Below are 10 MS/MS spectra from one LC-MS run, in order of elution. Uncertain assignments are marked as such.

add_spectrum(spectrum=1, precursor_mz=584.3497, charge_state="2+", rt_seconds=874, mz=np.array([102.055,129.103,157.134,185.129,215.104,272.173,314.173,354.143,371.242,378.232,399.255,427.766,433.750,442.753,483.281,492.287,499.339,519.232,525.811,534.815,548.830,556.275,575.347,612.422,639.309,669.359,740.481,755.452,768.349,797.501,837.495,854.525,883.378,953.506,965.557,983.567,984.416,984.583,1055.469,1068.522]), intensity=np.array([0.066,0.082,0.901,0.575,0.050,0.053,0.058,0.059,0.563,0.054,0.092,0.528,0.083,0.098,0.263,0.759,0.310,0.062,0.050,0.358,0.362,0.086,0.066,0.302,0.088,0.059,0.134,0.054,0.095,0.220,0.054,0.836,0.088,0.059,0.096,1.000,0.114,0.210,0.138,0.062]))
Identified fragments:
mz,ion
371.242,y3 +PRV
499.339,y4 +K
612.422,y5 +L
740.481,y6 +Q
797.501,y7 +G
399.255,y7++
854.525,y8 +G
427.766,y8++
983.567,y9 +E
492.287,y9++
548.830,y10++ +L
185.129,b2 +AL
314.173,b3 +E
556.275,b6 +GGQ
669.359,b7 +L
525.811,b10++ +KPR
837.495,y8-NH3
965.557,y9-H2O
483.281,y9-H2O++
157.134,a2
575.347,precursor-H2O++
102.055,imm. E
Proposed sequence: ALEGGQLKPRV
Match confidence: almost certain, 99%
Elemental formula: C51H90N16O15; Theoretical neutral mass: 1166.6772 Da; Error: +6.6 ppm; Bond coverage: 9 of 10; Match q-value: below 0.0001; Source protein: Transcription antitermination protein NusB (nusB, Q72CT6); Residues: 143-153; Organism: Nitratidesulfovibrio vulgaris; Measured neutral mass: 1166.685 Da

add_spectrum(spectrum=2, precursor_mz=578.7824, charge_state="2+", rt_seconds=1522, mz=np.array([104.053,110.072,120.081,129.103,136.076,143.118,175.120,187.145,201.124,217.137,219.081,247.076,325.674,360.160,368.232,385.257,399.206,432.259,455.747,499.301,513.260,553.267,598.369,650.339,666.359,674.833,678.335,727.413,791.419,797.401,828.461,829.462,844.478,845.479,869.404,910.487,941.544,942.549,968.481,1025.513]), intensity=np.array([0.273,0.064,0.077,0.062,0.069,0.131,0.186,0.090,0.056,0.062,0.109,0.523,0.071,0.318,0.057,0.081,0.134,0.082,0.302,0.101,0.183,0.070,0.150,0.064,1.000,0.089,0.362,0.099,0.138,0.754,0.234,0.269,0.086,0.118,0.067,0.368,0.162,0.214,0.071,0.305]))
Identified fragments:
mz,ion
175.120,y1 +R
432.259,y3 +KE
666.359,y5 +SF
797.401,y6 +M
399.206,y6++
910.487,y7 +L
455.747,y7++
1025.513,y8 +D
513.260,y8++
247.076,b2 +MD
360.160,b3 +L
219.081,a2
104.053,imm. M
120.081,imm. F
Proposed sequence: MDLMSFKER
Match confidence: almost certain, 99%
Elemental formula: C49H81N13O15S2; Theoretical neutral mass: 1155.5417 Da; Error: +7.4 ppm; Bond coverage: 6 of 8; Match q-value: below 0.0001; Source protein: 5-amino-6-(D-ribitylamino)uracil--L-tyrosine 4-hydroxyphenyl transferase 2 (cofH2, Q6M160); Residues: 1-9; Organism: Methanococcus maripaludis; Measured neutral mass: 1155.550 Da
Probably co-isolated: AAGHGANVIITEVNPIR [z=3] - y3 385.257, y4 499.301, y5 598.369, b8 678.335, y6 727.413, b9 791.419, y7 828.461, y8 941.544

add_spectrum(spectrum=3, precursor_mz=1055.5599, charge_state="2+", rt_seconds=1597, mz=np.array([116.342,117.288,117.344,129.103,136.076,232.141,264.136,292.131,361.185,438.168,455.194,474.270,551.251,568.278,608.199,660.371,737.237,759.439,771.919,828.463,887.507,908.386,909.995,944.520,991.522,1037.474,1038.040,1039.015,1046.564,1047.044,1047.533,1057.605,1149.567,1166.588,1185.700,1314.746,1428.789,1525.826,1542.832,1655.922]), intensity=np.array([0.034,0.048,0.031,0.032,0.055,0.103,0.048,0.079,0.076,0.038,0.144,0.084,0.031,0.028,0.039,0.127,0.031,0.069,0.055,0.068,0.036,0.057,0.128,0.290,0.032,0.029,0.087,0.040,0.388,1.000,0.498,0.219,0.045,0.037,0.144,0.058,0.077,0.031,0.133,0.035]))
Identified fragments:
mz,ion
232.141,y2 +GR
361.185,y3 +E
474.270,y4 +I
660.371,y6 +SV
759.439,y7 +V
887.507,y8 +Q
944.520,y9 +G
1057.605,y10 +L
1185.700,y11 +K
1314.746,y12 +E
1428.789,y13 +N
1542.832,y14 +N
771.919,y14++
1655.922,y15 +I
828.463,y15++
909.995,y16++ +Y
991.522,y17++ +Y
292.131,b2 +QY
455.194,b3 +Y
568.278,b4 +I
1166.588,b9
438.168,b3-NH3
551.251,b4-NH3
908.386,b7-NH3
1149.567,b9-NH3
264.136,a2
1047.044,precursor-NH3++
136.076,imm. Y
Proposed sequence: QYYINNEKLGQVSVIEGR
Match confidence: almost certain, 99%
Elemental formula: C93H148N26O30; Theoretical neutral mass: 2109.0855 Da; Error: +9.4 ppm; Bond coverage: 15 of 17; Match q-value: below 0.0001; Source protein: Zinc finger/thioredoxin putative domain-containing protein (DVU_1589, Q72BP5); Residues: 141-158; Organism: Nitratidesulfovibrio vulgaris; Measured neutral mass: 2109.105 Da

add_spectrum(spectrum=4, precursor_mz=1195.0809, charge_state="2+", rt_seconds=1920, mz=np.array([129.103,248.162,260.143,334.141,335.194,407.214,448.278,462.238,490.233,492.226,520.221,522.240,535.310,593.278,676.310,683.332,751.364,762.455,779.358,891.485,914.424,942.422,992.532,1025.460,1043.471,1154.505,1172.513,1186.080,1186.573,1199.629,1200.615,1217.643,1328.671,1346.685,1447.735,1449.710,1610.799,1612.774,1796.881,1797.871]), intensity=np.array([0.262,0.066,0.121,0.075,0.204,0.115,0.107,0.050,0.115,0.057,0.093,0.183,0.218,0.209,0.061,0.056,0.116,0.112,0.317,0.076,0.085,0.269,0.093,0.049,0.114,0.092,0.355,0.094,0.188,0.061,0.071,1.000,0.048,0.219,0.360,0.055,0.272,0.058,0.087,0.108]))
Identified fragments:
mz,ion
248.162,y2 +TK
335.194,y3 +S
448.278,y4 +L
535.310,y5 +S
891.485,y8 +ENL
992.532,y9 +T
1217.643,y11 +PQ
1346.685,y12 +E
1447.735,y13 +T
1610.799,y14 +Y
1796.881,y15 +W
260.143,b2 +MK
407.214,b3 +F
522.240,b4 +D
593.278,b5 +A
779.358,b6 +W
942.422,b7 +Y
1043.471,b8 +T
1172.513,b9 +E
129.103,y1-H2O
1199.629,y11-H2O
1200.615,y11-NH3
1328.671,y12-H2O
1025.460,b8-H2O
1154.505,b9-H2O
751.364,a6
914.424,a7
1186.080,precursor-H2O++
1186.573,precursor-NH3++
334.141,int. FDA
462.238,int. KFDA
520.221,int. FDAW
1797.871,y15 isotope
Proposed sequence: MKFDAWYTEPQTENLSLSTK
Match confidence: almost certain, 99%
Elemental formula: C107H161N25O35S; Theoretical neutral mass: 2388.1308 Da; Error: +6.9 ppm; Bond coverage: 14 of 19; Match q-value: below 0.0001; Source protein: Polyamine aminopropyltransferase (speE, Q6LWX0); Residues: 1-20; Organism: Methanococcus maripaludis; Measured neutral mass: 2388.147 Da

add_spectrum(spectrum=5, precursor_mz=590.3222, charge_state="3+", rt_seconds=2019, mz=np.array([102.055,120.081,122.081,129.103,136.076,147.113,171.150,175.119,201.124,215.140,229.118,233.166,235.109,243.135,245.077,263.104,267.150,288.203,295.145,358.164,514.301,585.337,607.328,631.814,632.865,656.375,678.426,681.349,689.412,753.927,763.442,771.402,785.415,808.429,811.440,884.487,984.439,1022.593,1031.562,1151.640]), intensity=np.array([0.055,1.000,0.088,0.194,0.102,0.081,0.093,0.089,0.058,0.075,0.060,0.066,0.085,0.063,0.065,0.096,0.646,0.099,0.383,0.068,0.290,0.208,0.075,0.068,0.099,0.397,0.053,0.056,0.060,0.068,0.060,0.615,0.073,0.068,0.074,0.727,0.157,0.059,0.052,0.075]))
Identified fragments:
mz,ion
147.113,y1 +K
678.426,y6
1022.593,y9 +DTK
1151.640,y10 +E
632.865,y11++ +L
689.412,y12++ +L
753.927,y13++ +E
811.440,y14++ +D
263.104,b2 +FD
129.103,y1-H2O
235.109,a2
358.164,int. DEL
102.055,imm. E
120.081,imm. F
Proposed sequence: FDELLEDTKTGIFLK
Match confidence: almost certain, 99%
Elemental formula: C82H129N17O26; Theoretical neutral mass: 1767.9295 Da; Error: +8.6 ppm; Bond coverage: 8 of 14; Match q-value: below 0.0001; Source protein: Modulator of DNA gyrase (MMP1488, Q6LX64); Residues: 358-372; Organism: Methanococcus maripaludis; Measured neutral mass: 1767.945 Da

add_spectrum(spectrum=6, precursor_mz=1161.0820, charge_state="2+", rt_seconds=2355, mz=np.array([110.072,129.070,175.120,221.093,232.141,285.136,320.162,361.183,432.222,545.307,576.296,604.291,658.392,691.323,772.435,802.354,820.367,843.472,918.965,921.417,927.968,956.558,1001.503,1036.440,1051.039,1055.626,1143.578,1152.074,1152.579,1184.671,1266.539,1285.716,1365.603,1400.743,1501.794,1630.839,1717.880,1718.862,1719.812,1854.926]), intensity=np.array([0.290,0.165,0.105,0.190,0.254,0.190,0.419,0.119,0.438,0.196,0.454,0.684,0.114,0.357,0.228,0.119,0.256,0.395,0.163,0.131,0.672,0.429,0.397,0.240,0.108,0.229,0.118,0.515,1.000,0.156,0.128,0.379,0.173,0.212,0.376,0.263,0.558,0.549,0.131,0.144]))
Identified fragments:
mz,ion
175.120,y1 +R
232.141,y2 +G
361.183,y3 +E
432.222,y4 +A
545.307,y5 +I
658.392,y6 +L
772.435,y7 +N
843.472,y8 +A
956.558,y9 +L
1055.626,y10 +V
1184.671,y11 +E
1285.716,y12 +T
1400.743,y13 +D
1501.794,y14 +T
1630.839,y15 +E
1717.880,y16 +S
1854.926,y17 +H
927.968,y17++
1001.503,y18++ +F
1051.039,y19++ +V
221.093,b2 +GY
320.162,b3 +V
604.291,b5 +FH
691.323,b6 +S
820.367,b7 +E
921.417,b8 +T
1036.440,b9 +D
1266.539,b11 +TE
1365.603,b12 +V
918.965,y17-H2O++
802.354,b7-H2O
576.296,a5
1152.074,precursor-H2O++
285.136,int. FH
110.072,imm. H
1152.579,precursor-H2O++ isotope
Proposed sequence: GYVFHSETDTEVLANLIAEGR
Match confidence: almost certain, 99%
Elemental formula: C102H157N27O35; Theoretical neutral mass: 2320.1335 Da; Error: +6.9 ppm; Bond coverage: 19 of 20; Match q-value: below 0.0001; Source protein: Glutamine--fructose-6-phosphate aminotransferase [isomerizing] (glmS, Q726F2); Residues: 118-138; Organism: Nitratidesulfovibrio vulgaris; Measured neutral mass: 2320.149 Da

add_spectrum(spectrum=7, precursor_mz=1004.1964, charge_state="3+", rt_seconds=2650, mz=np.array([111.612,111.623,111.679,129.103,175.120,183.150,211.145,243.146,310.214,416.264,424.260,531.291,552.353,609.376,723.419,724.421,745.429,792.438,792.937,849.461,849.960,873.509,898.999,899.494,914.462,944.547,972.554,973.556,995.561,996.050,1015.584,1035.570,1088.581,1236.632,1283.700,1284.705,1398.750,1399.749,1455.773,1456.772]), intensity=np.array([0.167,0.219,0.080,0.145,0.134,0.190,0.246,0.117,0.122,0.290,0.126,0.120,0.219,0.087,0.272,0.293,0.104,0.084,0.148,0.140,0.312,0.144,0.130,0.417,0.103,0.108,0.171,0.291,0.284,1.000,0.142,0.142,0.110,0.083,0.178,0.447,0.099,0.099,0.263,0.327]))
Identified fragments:
mz,ion
873.509,y9
944.547,y10 +A
1015.584,y11 +A
129.103,y1-H2O
Proposed sequence: VYIEKGAGLGSAITDEEYVAAGAEILATAK
Match confidence: about even, 60%
Measured neutral mass: 3009.567 Da

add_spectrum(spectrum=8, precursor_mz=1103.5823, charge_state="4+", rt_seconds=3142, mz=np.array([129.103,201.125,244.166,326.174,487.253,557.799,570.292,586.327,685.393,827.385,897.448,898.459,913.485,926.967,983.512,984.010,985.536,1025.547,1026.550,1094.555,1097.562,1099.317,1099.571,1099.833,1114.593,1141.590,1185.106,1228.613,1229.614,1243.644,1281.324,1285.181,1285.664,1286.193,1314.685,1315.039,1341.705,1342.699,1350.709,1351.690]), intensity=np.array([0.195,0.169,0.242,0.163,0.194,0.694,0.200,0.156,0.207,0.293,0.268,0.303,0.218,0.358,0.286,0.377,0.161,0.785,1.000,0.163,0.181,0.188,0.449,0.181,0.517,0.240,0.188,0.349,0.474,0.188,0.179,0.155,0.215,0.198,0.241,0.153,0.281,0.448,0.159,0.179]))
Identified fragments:
mz,ion
1114.593,y10
557.799,y10++
1185.106,y21++
1285.181,y23++ +SL
1243.644,y33+++
1281.324,y34+++ +I
570.292,b5
1097.562,y10-NH3
983.512,y18-NH3++
913.485,b16-NH3++
201.125,a2
1099.317,precursor-NH3++++
984.010,y18-NH3++ isotope
Proposed sequence: EVNQVISEVLKEIETMSLEEQQAKLDELAPEGLGQKTER
Match confidence: less likely, 30%
Also possible: EVNQVISEVLKEIETMSLEEQQAKLDEIAPEGLGQKTER [less likely, 30%]
Measured neutral mass: 4410.300 Da
Probably co-isolated: KHLFEEAGIPVEGTLDDIIEDADIVVDGAPK [z=3] - y2 244.166, y5 487.253, y6 586.327, y7 685.393, b9 1025.547, y11 1099.571, y12 1228.613, y13 1341.705, b12 1350.709

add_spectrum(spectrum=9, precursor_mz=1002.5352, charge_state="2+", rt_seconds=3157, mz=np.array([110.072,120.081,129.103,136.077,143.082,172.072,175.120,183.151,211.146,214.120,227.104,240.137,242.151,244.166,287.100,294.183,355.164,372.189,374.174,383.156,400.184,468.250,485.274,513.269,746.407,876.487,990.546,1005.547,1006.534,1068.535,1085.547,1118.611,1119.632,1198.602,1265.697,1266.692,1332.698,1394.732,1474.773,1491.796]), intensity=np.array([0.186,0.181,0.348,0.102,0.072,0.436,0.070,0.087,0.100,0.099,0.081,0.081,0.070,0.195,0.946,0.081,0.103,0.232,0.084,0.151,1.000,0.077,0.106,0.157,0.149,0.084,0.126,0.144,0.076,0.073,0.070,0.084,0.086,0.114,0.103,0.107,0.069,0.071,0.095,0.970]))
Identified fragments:
mz,ion
294.183,y2 +FK
876.487,y7
1005.547,y8 +E
1118.611,y9 +I
1265.697,y10 +F
1394.732,y11 +E
1491.796,y12 +P
746.407,y12++
172.072,b2 +NG
287.100,b3 +D
400.184,b4 +I
513.269,b5 +I
129.103,y1-H2O
1474.773,y12-NH3
383.156,b4-NH3
372.189,a4
485.274,a5
183.151,int. IP-CO
211.146,int. IP
227.104,int. PE
242.151,int. LQ
374.174,int. PEF
120.081,imm. F
1266.692,y10 isotope
Proposed sequence: NGDIIPEFIENNLQIFK
Match confidence: almost certain, 99%
Elemental formula: C92H142N22O28; Theoretical neutral mass: 2003.0364 Da; Error: +9.7 ppm; Bond coverage: 10 of 16; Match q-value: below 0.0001; Source protein: Phosphoribosylformylglycinamidine synthase subunit PurQ (purQ, Q6M0U0); Residues: 248-264; Organism: Methanococcus maripaludis; Measured neutral mass: 2003.056 Da

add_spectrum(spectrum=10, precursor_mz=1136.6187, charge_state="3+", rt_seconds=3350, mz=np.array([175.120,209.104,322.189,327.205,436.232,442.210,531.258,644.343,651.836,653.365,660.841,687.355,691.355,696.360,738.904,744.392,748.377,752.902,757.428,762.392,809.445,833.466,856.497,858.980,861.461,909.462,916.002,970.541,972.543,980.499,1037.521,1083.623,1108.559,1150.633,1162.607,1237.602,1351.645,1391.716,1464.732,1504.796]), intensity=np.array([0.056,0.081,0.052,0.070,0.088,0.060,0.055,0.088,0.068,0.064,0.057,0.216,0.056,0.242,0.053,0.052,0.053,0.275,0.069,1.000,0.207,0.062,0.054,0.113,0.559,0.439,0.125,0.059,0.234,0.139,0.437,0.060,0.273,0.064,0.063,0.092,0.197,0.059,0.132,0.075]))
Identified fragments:
mz,ion
175.120,y1 +R
322.189,y2 +F
436.232,y3 +N
762.392,y6 +PTQ
909.462,y7 +F
980.499,y8 +A
1037.521,y9 +G
1108.559,y10 +A
1237.602,y11 +E
1351.645,y12 +N
1464.732,y13 +I
209.104,b2 +AH
691.355,b7
748.377,b8 +G
861.461,b9 +L
1162.607,b12 +PGF
660.841,b14++ +GT
1391.716,b15 +A
696.360,b15++
1504.796,b16 +I
752.902,b16++
809.445,b17++ +L
858.980,b18++ +V
916.002,b19++ +N
972.543,b20++ +I
1150.633,b23++ +INE
651.836,b14-H2O++
687.355,b15-H2O++
833.466,a9
327.205,int. LVN
531.258,int. PGFGTA
Proposed sequence: AHPVTGQGLPGFGTAILVNIINEAGAFPTQNFR
Match confidence: highly likely, 90%
Elemental formula: C155H239N43O44; Theoretical neutral mass: 3406.7786 Da; Error: +16.3 ppm; Bond coverage: 22 of 32; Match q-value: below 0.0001; Source protein: Aldehyde:ferredoxin oxidoreductase, tungsten-containing (aor, Q72CV4); Residues: 232-264; Organism: Nitratidesulfovibrio vulgaris; Measured neutral mass: 3406.834 Da

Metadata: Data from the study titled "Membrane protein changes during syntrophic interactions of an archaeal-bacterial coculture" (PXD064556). The study's record names Nitratidesulfovibrio vulgaris str. Hildenborough and Methanococcus maripaludis S2. The digest was prepared with trypsin. The mass spectrometer used was Orbitrap Exploris 480, with HCD as the fragmentation method.